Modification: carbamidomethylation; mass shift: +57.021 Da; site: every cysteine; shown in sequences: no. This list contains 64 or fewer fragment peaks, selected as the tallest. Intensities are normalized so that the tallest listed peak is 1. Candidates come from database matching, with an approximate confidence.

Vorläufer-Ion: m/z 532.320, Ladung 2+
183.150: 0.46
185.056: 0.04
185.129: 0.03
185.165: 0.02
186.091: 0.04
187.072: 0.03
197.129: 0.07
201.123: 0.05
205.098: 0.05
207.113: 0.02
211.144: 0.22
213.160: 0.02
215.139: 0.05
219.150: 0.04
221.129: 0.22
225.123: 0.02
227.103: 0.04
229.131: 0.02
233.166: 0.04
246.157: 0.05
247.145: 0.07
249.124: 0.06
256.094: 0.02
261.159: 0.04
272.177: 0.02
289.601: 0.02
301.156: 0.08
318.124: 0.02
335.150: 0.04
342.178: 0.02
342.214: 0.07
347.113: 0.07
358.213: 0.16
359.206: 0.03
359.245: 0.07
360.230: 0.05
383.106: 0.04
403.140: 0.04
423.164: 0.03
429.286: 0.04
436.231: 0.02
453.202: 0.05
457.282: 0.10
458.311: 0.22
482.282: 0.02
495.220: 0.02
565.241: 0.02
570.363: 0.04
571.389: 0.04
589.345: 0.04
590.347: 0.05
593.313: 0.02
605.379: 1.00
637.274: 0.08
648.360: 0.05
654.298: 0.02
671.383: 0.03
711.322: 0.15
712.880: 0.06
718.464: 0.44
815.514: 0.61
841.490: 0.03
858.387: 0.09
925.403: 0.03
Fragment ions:
- 246.157: y2
- 359.245: y3
- 458.311: y4
- 605.379: y5
- 718.464: y6
- 815.514: y7
- 249.124: b2
- 229.131: y2-NH3
- 342.214: y3-NH3
- 221.129: a2
- 183.150: int. PL-CO
- 185.129: int. IA
- 185.165: int. VI-CO
- 211.144: int. PL
- 213.160: int. VI
- 219.150: int. FV-CO
- 233.166: int. LF-CO
- 247.145: int. FV
- 261.159: int. LF
- 358.213: int. PLF
- 360.230: int. LFV
- 457.282: int. PLFV
- 570.363: int. PLFVI
Top hit: FTPLFVIAR, probability 0.99
Calculated monoisotopic mass: 1062.6226 Da
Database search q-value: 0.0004
Precursor neutral mass: 1062.625 Da
Specificity: one end was not made by the enzyme

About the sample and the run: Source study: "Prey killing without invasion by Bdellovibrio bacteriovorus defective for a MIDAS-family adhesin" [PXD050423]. Experimental condition: organism: Escherichia coli prey with Bdellovibrio bacteriovorus predator; strain: B. bacteriovorus HD100 Δbd0875 on E. coli S17-1; material: empty bdelloplasts enriched by Percoll gradient; genotype: predator deletion of bd0875 (MIDAS adhesin). Digested with trypsin. Instrument = Q Exactive; fragmentation = HCD.